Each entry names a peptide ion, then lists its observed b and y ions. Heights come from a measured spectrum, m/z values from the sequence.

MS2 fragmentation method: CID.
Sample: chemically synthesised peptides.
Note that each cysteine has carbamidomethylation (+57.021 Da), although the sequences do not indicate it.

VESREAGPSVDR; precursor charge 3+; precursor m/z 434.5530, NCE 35
175.119 28 y1
195.111 7 y3^2+
229.118 224 b2
236.629 3 b4^2+
238.627 1 y4^2+
287.153 293 y5^2+
290.146 56 y2
301.151 10 b5^2+
315.664 66 y6^2+
316.150 66 b3
336.669 37 b6^2+
351.182 58 y7^2+
365.180 50 b7^2+
389.214 129 y3
413.706 33 b8^2+
415.704 16 y8^2+
457.222 68 b9^2+
472.251 4 b4
476.246 86 y4
493.754 20 y9^2+
506.757 20 b10^2+
537.270 999 y10^2+
564.270 18 b11^2+
573.299 79 y5
601.792 480 y11^2+
630.321 63 y6
672.331 54 b6
701.358 4 y7
729.353 118 b7
830.400 3 y8
913.437 3 b9

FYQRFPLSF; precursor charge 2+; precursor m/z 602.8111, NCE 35
253.118 340 y2
298.153 29 b4^2+
311.139 117 b2
366.202 15 y3
371.687 8 b5^2+
383.716 3 y6^2+
420.214 62 b6^2+
439.198 81 b3
447.745 43 y7^2+
463.255 649 y4
476.756 167 b7^2+
520.272 999 b8^2+
529.277 79 y8^2+
595.299 150 b4
610.324 110 y5
742.367 658 b5
766.425 196 y6
839.420 24 b6
894.483 435 y7
952.504 714 b7
1039.536 140 b8
1057.547 17 y8

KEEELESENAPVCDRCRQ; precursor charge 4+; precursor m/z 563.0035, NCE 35
194.097 1 b3^2+
207.108 1 y4^3+
232.108 1 y3^2+
245.450 2 y5^3+
258.145 9 b2
258.619 9 b4^2+
303.178 2 y2
310.158 10 y4^2+
315.161 25 b5^2+
331.817 5 y7^3+
364.168 221 y8^3+
367.672 4 y5^2+
379.682 75 b6^2+
387.187 19 b3
387.847 57 y9^3+
423.198 42 b7^2+
425.861 76 y10^3+
447.687 29 y6^2+
463.208 22 y3
468.875 33 y11^3+
487.719 84 b8^2+
497.221 18 y7^2+
516.230 84 b4
540.900 45 y13^3+
544.741 165 b9^2+
580.259 545 b10^2+
581.266 429 y9^2+
596.269 1 b15^3+
619.309 6 y4
621.609 7 y15^3+
628.786 5 b11^2+
629.314 184 b5
638.288 999 y10^2+
649.612 4 b16^3+
664.623 10 y16^3+
678.320 1 b12^2+
701.646 56 b17^3+
702.809 123 y11^2+
734.336 2 y5
746.325 302 y12^2+
758.335 229 b13^2+
758.357 229 b6
810.846 19 y13^2+
845.389 44 b7
867.388 1 y14^2+
894.367 2 y6
931.910 1 y15^2+
973.915 1 b16^2+
974.431 36 b8
993.435 1 y7
996.431 4 y16^2+
1088.474 7 b9
1090.488 1 y8
1159.511 25 b10
1161.525 6 y9

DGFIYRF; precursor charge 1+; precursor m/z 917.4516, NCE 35
320.124 19 b3
322.187 3 y2
433.208 11 b4
485.251 6 y3
596.271 5 b5
598.335 6 y4
745.403 8 y5
752.373 67 b6
802.425 999 y6

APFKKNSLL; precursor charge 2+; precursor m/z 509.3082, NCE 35
169.097 65 b2
245.186 118 y2
286.681 8 b5^2+
316.166 68 b3
332.218 10 y3
343.703 24 b6^2+
351.729 51 y6^2+
387.219 50 b7^2+
425.263 355 y7^2+
443.761 872 b8^2+
444.261 872 b4
446.261 28 y4
473.790 999 y8^2+
572.355 68 b5
574.356 168 y5
686.398 51 b6
702.451 207 y6
773.430 100 b7
849.519 222 y7
886.515 67 b8
946.572 13 y8

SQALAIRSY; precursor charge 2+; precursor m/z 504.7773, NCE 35
182.081 77 y1
216.098 515 b2
269.113 232 y2
287.135 530 b3
305.171 1 y5^2+
361.713 2 y6^2+
370.724 39 b7^2+
397.232 13 y7^2+
400.219 333 b4
414.240 107 b8^2+
425.214 606 y3
461.261 18 y8^2+
471.256 384 b5
538.298 731 y4
584.340 241 b6
609.336 934 y5
722.420 562 y6
740.441 344 b7
793.457 999 y7
827.473 131 b8

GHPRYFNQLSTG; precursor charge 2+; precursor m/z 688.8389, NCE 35
195.088 50 b2
264.119 26 y3
292.140 1 b3
377.203 12 y4
436.712 5 b7^2+
448.242 41 b4
500.741 283 b8^2+
505.262 21 y5
543.272 254 y9^2+
557.283 999 b9^2+
591.799 424 y10^2+
600.799 980 b10^2+
611.305 47 b5
619.305 45 y6
651.323 371 b11^2+
660.328 15 y11^2+
758.373 113 b6
766.373 16 y7
872.416 77 b7
929.436 20 y8
1000.475 121 b8
1085.537 16 y9
1113.559 163 b9
1182.590 580 y10
1200.591 25 b10